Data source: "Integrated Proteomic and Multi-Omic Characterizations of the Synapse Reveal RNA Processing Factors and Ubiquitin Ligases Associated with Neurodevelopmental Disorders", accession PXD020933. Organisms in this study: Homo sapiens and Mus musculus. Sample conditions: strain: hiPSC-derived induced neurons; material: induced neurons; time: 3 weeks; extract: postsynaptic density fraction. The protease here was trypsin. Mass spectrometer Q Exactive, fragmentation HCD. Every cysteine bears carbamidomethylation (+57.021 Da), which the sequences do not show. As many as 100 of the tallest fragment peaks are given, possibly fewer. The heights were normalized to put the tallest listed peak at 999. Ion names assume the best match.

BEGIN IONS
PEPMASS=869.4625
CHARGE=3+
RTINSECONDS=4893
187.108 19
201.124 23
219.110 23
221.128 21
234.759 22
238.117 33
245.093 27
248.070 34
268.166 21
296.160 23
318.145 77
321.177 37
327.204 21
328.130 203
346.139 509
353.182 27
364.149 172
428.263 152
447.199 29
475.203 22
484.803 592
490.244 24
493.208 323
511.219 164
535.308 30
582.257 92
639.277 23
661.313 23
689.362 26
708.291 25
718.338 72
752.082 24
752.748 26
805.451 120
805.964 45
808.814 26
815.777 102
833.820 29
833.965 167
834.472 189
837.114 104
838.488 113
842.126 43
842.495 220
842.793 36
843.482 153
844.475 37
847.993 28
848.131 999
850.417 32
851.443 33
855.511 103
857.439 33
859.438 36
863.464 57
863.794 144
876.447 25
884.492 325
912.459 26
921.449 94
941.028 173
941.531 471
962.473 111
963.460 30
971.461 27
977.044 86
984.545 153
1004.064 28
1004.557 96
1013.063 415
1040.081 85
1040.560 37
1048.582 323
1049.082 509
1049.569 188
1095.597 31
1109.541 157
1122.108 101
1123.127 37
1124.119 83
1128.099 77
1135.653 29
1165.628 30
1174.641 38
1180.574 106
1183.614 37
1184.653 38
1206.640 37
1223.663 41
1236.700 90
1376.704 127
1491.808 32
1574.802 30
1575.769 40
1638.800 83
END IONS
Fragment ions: 321.18 y3; 535.31 y5; 842.50 y8; 1135.65 y10; 1236.70 y11; 805.45 y14^2+; 833.97 y15^2+; 884.49 y16^2+; 941.03 y17^2+; 984.55 y18^2+; 1013.06 y19^2+; 1048.58 y20^2+; 1122.11 y21^2+; 364.15 b3; 511.22 b4; 582.26 b5; 639.28 b6; 1004.06 y19-18^2+; 1004.56 y19-17^2+; 245.09 b2-18; 346.14 b3-18; 493.21 b4-18; 708.29 b7-18; 971.46 b18-17^2+; 863.46 p-18^3+; 863.79 p-17^3+; 268.17 int(GPL); 834.47 y15^2+ 13C; 1049.08 y20^2+ 13C
Likeliest peptide: (fo)-FSTFAGSITGPLYTHRPPITISSK
Confidence: 0.85
Also possible: FS(fo)TFAGSITGPLYTHRPPITISSK (confidence 0.05)
Same sequence; the site is what is uncertain.
Elemental formula: C120H184N30O35 | Precursor mass error: +4.5 ppm | Explained intensity: 45% | Bonds covered: 13 of 23 | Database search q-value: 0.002 | From protein: Neurofilament medium polypeptide (NEFM, P07197) | Location: 412-435 | Taxon: Homo sapiens | Neutral mass: 2605.366 Da